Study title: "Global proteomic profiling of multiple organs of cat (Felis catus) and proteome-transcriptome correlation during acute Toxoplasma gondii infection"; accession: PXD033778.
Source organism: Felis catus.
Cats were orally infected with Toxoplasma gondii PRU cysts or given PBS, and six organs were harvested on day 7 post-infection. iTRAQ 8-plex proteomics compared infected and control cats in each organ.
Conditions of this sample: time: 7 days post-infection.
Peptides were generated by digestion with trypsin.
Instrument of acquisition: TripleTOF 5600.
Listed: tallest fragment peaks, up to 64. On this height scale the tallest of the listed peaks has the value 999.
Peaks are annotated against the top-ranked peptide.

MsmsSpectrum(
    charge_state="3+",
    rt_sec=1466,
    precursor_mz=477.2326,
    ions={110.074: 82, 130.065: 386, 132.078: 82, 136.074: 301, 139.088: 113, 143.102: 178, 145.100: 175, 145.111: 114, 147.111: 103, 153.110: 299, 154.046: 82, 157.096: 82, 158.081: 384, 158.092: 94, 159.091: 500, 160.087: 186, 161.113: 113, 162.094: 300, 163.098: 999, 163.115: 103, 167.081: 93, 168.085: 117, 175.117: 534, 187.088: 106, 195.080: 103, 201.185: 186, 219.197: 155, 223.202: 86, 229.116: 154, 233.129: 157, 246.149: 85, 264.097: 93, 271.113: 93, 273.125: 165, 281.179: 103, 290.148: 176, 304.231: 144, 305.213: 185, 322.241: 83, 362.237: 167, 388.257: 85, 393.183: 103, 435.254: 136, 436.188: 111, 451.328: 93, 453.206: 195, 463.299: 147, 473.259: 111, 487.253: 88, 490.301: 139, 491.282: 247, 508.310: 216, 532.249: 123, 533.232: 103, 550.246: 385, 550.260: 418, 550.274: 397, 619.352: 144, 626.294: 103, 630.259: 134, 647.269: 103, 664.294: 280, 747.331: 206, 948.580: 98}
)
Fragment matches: 175.117 (y1) | 290.148 (y2) | 453.206 (y3) | 550.260 (y4) | 664.294 (y5) | 491.282 (b1) | 619.352 (b2) | 158.092 (y1-NH3) | 273.125 (y2-NH3) | 436.188 (y3-NH3) | 532.249 (y4-H2O) | 533.232 (y4-NH3) | 647.269 (y5-NH3) | 463.299 (a1) | 136.074 (Y immonium) | 159.091 (W immonium) | 305.213 (cleaved tag)
Ranking:
  (+304.21)-WQM(+15.99)NPYDR | 0.99
Mods: an iTRAQ 8-plex tag on the N-terminus and oxidation on M3 | Calculated mass: 1428.6763 Da | Explained intensity: 32% | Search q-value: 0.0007